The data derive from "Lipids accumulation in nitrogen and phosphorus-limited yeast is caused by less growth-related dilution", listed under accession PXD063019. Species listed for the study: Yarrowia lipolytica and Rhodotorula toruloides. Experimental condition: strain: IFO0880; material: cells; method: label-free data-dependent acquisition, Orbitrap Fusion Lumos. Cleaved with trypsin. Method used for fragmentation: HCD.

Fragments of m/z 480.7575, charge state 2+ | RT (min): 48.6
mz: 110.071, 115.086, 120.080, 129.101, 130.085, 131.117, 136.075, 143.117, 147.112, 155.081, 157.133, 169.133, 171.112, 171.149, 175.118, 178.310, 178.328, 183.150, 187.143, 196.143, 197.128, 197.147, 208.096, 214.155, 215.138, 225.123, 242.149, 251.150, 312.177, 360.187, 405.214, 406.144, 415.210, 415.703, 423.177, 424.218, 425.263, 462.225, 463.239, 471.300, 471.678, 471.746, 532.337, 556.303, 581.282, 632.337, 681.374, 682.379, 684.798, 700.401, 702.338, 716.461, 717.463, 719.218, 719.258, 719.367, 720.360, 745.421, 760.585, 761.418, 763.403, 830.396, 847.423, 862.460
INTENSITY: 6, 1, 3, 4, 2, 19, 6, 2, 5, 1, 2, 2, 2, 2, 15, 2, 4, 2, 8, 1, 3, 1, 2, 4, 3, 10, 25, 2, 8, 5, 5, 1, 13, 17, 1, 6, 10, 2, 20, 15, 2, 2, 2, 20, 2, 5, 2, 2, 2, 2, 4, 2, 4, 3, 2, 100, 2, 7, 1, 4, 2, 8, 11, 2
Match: LQYMLHR
Confidence: near certain, 99%
Modified residues: none
Chemical formula: C43H69N13O10S
Monoisotopic mass: 959.5011 Da
Bonds covered: 6 of 6
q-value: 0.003
Peak assignments: 110.071 (Imm-H), 136.075 (Imm-Y), 175.118 (y1+), 214.155 (a2+), 225.123 (b2-NH3+), 242.149 (b2+), 251.150 (int. LH), 312.177 (y2+), 360.187 (y5++), 405.214 (b3+), 415.703 (y6-NH3++), 424.218 (y6++), 425.263 (y3+), 556.303 (y4+), 702.338 (y5-NH3+), 719.367 (y5+), 830.396 (y6-NH3+), 847.423 (y6+)